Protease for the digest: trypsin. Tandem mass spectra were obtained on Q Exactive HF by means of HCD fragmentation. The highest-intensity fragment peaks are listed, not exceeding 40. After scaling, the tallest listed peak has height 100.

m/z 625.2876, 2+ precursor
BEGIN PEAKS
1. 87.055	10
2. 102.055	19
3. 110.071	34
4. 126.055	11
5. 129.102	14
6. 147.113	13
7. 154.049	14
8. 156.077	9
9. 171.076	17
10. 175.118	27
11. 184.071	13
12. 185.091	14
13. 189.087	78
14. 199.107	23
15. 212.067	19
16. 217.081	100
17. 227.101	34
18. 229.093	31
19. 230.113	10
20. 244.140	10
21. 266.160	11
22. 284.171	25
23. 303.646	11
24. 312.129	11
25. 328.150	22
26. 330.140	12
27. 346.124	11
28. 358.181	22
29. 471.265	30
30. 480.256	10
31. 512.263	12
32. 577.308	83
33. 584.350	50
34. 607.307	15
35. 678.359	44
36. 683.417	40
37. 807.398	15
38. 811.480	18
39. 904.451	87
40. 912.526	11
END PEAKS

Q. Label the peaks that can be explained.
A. 175.118 = y1 +R, 480.256 = y4 +AAY, 577.308 = y5 +P, 678.359 = y6 +T, 807.398 = y7 +E, 904.451 = y8 +P, 217.081 = b2 +SE, 346.124 = b3 +E, 189.087 = a2, 199.107 = internal-TP, 227.101 = internal-EP, 328.150 = internal-PET, 102.055 = imm E

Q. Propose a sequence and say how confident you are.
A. SEEPETPAAYR (99%)

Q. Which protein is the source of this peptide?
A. Ubiquinol-cytochrome c reductase complex assembly factor 4 (UQCC4, Q4G0I0, Homo sapiens), residues 119 to 129.

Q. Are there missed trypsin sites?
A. None.

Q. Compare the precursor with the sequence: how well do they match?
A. The error is -1.3 ppm relative to the theoretical m/z of 625.2884.